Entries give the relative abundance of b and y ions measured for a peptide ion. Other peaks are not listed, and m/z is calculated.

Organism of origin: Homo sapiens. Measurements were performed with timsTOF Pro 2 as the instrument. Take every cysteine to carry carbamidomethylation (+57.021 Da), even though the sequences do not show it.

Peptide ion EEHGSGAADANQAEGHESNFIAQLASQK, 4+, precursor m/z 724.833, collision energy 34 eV
745.420 = 100% y7;
674.383 = 38% y6;
433.241 = 28% y4;
668.263 = 27% b7;
1076.452 = 24% b21++;
946.375 = 24% b19++;
427.667 = 24% b9++;
362.203 = 23% y3;
1019.910 = 21% b20++;
854.328 = 20% b9;
619.755 = 18% b13++;
463.186 = 17% b10++;
373.214 = 17% y7++;
546.325 = 17% y5;
781.317 = 17% b16++;
739.301 = 16% b8;
337.695 = 16% y6++;
584.237 = 15% b12++;
929.458 = 15% y17++;
503.290 = 14% y9++;
865.429 = 14% y16++;
370.154 = 14% b8++;
540.205 = 13% b5;
429.756 = 13% y8++;
736.878 = 13% y13++;
845.838 = 13% b17++;
520.207 = 12% b11++;
396.151 = 11% b3;
597.226 = 11% b6;
765.389 = 10% y14++;
829.910 = 10% y15++;
275.171 = 9% y2;
889.354 = 9% b18++;
684.277 = 9% b14++;
453.173 = 8% b4;
560.311 = 7% y10++;
1021.998 = 7% y19++;
986.480 = 7% y18++;
1039.408 = 6% b11;
1167.466 = 5% b12;
925.365 = 5% b10;
1111.970 = 5% b22++;
1119.616 = 5% y10;
1005.573 = 2% y9;
858.504 = 2% y8

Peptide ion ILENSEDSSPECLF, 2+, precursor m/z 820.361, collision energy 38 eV
801.362 = 100% b7;
665.296 = 85% y5;
975.427 = 52% b9;
356.218 = 50% b3;
279.170 = 50% y2;
752.328 = 49% y6;
1201.522 = 43% b11;
439.201 = 41% y3;
470.261 = 40% b4;
568.244 = 37% y4;
686.336 = 34% b6;
839.360 = 33% y7;
1361.552 = 33% b12;
1170.462 = 27% y10;
557.293 = 23% b5;
888.395 = 21% b8

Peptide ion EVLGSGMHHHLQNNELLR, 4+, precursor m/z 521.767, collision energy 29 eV
758.416 = 100% y6;
443.741 = 99% y7++;
229.118 = 85% b2;
871.929 = 71% y15++;
288.203 = 69% y2;
843.418 = 65% y14++;
568.812 = 63% y9++;
530.330 = 61% y4;
799.902 = 60% y13++;
637.342 = 56% y10++;
401.287 = 43% y3;
644.373 = 39% y5;
705.871 = 33% y11++;
928.471 = 33% y16++;
886.474 = 17% y7;
1136.617 = 15% y9;
999.558 = 13% y8

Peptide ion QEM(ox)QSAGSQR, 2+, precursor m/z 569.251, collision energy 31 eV
605.300 = 100% y6;
258.108 = 75% b2;
733.359 = 72% y7;
447.231 = 48% y4;
405.144 = 17% b3

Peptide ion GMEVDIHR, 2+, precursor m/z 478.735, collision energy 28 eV
768.400 = 100% y6;
540.289 = 62% y4;
417.180 = 49% b4;
312.178 = 43% y2;
425.262 = 32% y3;
639.357 = 31% y5;
532.207 = 25% b5;
318.112 = 17% b3

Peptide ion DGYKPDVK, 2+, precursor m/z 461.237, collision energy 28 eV
458.261 = 100% y4;
676.294 = 89% b6;
586.356 = 48% y5;
749.419 = 22% y6;
464.214 = 21% b4;
775.362 = 18% b7;
336.119 = 16% b3;
361.208 = 16% y3;
561.267 = 9% b5;
246.181 = 8% y2;
806.441 = 4% y7

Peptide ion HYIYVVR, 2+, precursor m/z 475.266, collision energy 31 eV
812.466 = 100% y6;
649.403 = 70% y5;
373.256 = 30% y3;
676.345 = 21% b5;
536.319 = 20% y4;
274.187 = 16% y2;
414.214 = 16% b3;
301.130 = 14% b2;
577.277 = 3% b4

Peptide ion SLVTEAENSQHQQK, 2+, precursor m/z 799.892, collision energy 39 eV
300.192 = 100% b3;
401.239 = 81% b4;
730.362 = 69% b7;
1069.502 = 66% y9;
601.319 = 50% b6;
540.289 = 40% y4;
998.465 = 34% y8;
869.422 = 19% y7;
1299.592 = 18% y11;
755.379 = 16% y6

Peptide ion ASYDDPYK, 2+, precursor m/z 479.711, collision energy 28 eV
407.229 = 100% y3;
800.346 = 56% y6;
637.283 = 38% y5;
887.378 = 33% y7;
522.256 = 21% y4;
310.176 = 17% y2;
552.194 = 3% b5

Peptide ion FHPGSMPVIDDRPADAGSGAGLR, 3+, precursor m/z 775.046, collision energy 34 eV
285.135 = 100% b2;
1020.002 = 77% y21++;
954.439 = 55% b19++;
735.868 = 51% y15++;
942.965 = 51% y19++;
688.374 = 49% y8;
621.813 = 29% y13++;
833.929 = 27% y17++;
785.403 = 13% y16++;
971.476 = 12% y20++;
1081.514 = 12% b10;
657.281 = 11% b6

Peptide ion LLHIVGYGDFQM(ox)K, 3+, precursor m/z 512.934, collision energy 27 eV
364.234 = 100% b3;
285.141 = 69% y4++;
741.324 = 63% y6;
484.764 = 58% b9++;
294.148 = 56% y2;
477.318 = 52% b4;
853.493 = 51% b8;
576.387 = 43% b5;
569.275 = 42% y4;
633.408 = 42% b6;
622.327 = 38% b11++;
655.814 = 34% y11++;
452.697 = 28% y7++;
684.302 = 25% y5;
968.520 = 25% b9;
796.472 = 12% b7;
422.207 = 11% y3

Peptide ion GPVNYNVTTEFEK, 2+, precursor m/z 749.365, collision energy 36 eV
368.193 = 100% b4;
1244.579 = 81% y10;
423.224 = 51% y3;
754.362 = 43% y6;
552.266 = 41% y4;
845.415 = 39% b8;
967.473 = 38% y8;
645.299 = 36% b6;
853.430 = 31% y7;
254.150 = 30% b3;
744.367 = 30% b7;
1130.536 = 15% y9;
531.256 = 12% b5;
653.314 = 12% y5

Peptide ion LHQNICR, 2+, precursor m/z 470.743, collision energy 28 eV
690.335 = 100% y5;
562.277 = 37% y4;
251.150 = 28% b2;
379.209 = 16% b3;
448.234 = 10% y3;
335.150 = 9% y2;
827.394 = 6% y6;
606.336 = 5% b5;
493.252 = 2% b4

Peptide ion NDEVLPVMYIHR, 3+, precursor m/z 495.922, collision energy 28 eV
359.120 = 100% b3;
719.366 = 91% y5;
458.188 = 86% b4;
425.262 = 84% y3;
230.077 = 79% b2;
458.247 = 49% y7++;
571.272 = 49% b5;
514.789 = 47% y8++;
915.487 = 46% y7;
588.325 = 42% y4;
818.434 = 39% y6;
312.178 = 19% y2;
360.187 = 18% y5++;
767.393 = 18% b7